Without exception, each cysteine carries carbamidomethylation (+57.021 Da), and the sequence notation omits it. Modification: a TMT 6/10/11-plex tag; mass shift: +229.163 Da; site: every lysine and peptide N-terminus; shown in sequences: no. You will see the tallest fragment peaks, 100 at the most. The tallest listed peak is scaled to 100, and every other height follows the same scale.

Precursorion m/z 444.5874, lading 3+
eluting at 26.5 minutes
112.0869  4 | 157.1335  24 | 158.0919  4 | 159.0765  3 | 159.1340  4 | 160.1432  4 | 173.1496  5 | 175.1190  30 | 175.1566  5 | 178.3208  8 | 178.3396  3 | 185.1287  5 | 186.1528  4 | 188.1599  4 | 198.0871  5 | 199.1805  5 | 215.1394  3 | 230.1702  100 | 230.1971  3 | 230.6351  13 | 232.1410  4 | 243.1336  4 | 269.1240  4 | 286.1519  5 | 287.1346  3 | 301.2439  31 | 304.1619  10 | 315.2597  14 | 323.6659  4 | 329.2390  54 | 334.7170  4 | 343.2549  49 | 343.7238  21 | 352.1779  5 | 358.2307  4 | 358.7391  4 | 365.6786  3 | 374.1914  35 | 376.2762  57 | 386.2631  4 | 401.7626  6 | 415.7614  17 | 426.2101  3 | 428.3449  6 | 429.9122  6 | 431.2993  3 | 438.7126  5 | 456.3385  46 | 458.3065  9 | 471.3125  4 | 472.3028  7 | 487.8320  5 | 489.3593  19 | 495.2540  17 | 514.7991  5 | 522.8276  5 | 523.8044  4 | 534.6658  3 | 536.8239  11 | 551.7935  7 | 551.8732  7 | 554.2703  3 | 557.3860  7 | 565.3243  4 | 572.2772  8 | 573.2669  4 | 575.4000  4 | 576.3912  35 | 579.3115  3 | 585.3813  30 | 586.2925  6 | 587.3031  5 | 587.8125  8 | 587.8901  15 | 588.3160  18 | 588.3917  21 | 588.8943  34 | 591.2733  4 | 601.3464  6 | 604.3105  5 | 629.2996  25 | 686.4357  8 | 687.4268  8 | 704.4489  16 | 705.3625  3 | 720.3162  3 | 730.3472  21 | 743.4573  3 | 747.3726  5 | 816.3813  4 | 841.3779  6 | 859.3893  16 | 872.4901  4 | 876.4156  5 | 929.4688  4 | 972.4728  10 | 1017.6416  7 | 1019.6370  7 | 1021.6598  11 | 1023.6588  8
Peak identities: 175.1190 is y(1) | 304.1619 is y(2) | 230.6351 is y(3)^2 | 323.6659 is y(5)^2 | 747.3726 is y(6) | 374.1914 is y(6)^2 | 876.4156 is y(7) | 438.7126 is y(7)^2 | 495.2540 is y(8)^2 | 343.2549 is b(1) | 456.3385 is b(2) | 585.3813 is b(3) | 686.4357 is b(4) | 743.4573 is b(5) | 872.4901 is b(6) | 514.7991 is b(7)^2 | 158.0919 is y(1)-17 | 286.1519 is y(2)-18 | 287.1346 is y(2)-17 | 572.2772 is y(4)-17 | 629.2996 is y(5)-17 | 730.3472 is y(6)-17 | 365.6786 is y(6)-17^2 | 859.3893 is y(7)-17 | 972.4728 is y(8)-17 | 315.2597 is a(1) | 428.3449 is a(2) | 557.3860 is a(3) | 112.0869 is imm(R-17) | 230.1702 is whole tag
Top hit: LIETGERER [confident]
Monoisotopic mass: 1330.7408 Da; Precursor error: -0.3 ppm; Share of listed intensity explained: 43%; Source protein: Transcription and mRNA export factor ENY2 (ENY2, Q9NPA8); Position in protein: 20-28; Organism: Homo sapiens; Precursor neutral mass: 1330.740 Da

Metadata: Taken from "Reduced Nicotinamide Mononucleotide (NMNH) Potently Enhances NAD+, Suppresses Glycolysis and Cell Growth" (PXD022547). Sample organism: Homo sapiens. Sample details: material: cultured cells. Proteolysis: trypsin. Spectra were acquired by HCD fragmentation; the instrument was Orbitrap Fusion Lumos.